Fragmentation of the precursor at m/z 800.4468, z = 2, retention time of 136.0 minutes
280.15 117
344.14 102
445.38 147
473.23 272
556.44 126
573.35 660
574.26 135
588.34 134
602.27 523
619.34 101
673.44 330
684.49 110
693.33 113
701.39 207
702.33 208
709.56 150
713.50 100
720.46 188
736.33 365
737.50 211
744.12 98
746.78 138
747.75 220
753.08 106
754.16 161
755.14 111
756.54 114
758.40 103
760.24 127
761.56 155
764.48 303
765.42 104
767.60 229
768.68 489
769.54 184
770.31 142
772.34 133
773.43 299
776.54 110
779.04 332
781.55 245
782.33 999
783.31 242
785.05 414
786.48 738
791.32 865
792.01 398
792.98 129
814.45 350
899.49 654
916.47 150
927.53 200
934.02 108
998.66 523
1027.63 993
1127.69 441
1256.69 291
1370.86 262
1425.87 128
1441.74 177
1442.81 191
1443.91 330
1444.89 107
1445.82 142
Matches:
  (+229.16)-NEEALLQPSLTR, almost certain, 99%
Mods: a TMT 6/10/11-plex tag on the N-terminus
Formula: C66[13C]4H119N18[15N]O23
Intensity explained: 44%
Source protein: Syntaxin-17 (Stx17, Q9Z158)
Protein positions: 122-133
Taxon: Rattus norvegicus
Precursor neutral mass: 1598.879 Da
Order not shown by the fragments: P8-T11
What each peak is: 573.35 y5, 701.39 y6, 814.45 y7, 927.53 y8, 998.66 y9, 1127.69 y10, 1256.69 y11, 344.14 b1, 473.23 b2, 602.27 b3, 673.44 b4, 786.48 b5, 899.49 b6, 1027.63 b7, 1425.87 b11, 445.38 a2, 758.40 a5, 791.32 parent-18^2

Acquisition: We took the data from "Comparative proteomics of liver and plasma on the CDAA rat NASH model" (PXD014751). The biological source of the sample is Rattus norvegicus. Conditions of this sample: strain: Han Wistar (RjHan:WI); time: 12 weeks on diet; diet: CDAA and CSAA animals mixed in one TMT plex. Proteolysis: trypsin. The fragmentation method was CID, and the measurements were made on Orbitrap Fusion Lumos. Fragments were measured at unit resolution, so match them within 0.5 m/z.